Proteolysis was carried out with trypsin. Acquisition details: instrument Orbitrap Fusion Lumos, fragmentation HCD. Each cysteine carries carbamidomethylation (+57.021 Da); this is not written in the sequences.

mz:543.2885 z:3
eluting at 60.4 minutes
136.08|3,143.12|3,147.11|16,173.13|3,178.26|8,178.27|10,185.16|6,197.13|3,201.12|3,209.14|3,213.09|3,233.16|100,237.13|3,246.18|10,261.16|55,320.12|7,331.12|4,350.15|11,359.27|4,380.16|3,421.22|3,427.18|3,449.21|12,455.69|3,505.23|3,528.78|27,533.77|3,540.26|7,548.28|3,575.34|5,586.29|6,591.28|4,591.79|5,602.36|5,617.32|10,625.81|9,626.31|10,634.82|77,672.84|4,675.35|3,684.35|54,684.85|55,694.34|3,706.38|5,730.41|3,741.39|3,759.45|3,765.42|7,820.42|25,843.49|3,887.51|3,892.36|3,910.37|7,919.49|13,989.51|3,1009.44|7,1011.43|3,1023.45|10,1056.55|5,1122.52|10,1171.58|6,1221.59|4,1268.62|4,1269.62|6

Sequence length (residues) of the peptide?
Peptide length = 14 residues.

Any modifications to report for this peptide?
No, there is none to report.

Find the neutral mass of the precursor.
It comes to 1626.844 Da, via (m/z − 1.00728) × 3.

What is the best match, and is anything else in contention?
FLVPDHVNMSELVK
Confidence in the match: almost certain, 99%

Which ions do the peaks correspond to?
y1 (147.11); internal VP (197.13); internal HV-CO (209.14); internal PD (213.09); a2 (233.16); internal HV (237.13); y2 (246.18); b2 (261.16); internal PDH (350.15); y3 (359.27); internal VPDH (449.21); y9++ (528.78); y5 (575.34); y10++ (586.29); y11-H2O++ (625.81); y11-H2O++ 13C (626.31); y11++ (634.82); y12-H2O++ (675.35); y12++ (684.35); y12++ 13C (684.85); y6 (706.38); y7 (820.42); y8 (919.49); y9 (1056.55); y10 (1171.58); y11 (1268.62); y11 13C (1269.62)

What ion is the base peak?
The peak at m/z 233.16 comes from a2, that is, the first 2 residues (FL), charge 1+, minus CO.

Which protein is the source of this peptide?
Microtubule associated protein 1 light chain 3 alpha (MAP1LC3A, A0A096NUS7, Papio anubis), residues 56 to 69.

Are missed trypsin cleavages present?
Zero missed sites.

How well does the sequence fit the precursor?
Since the calculated m/z is 543.2886, the error works out to -0.2 ppm.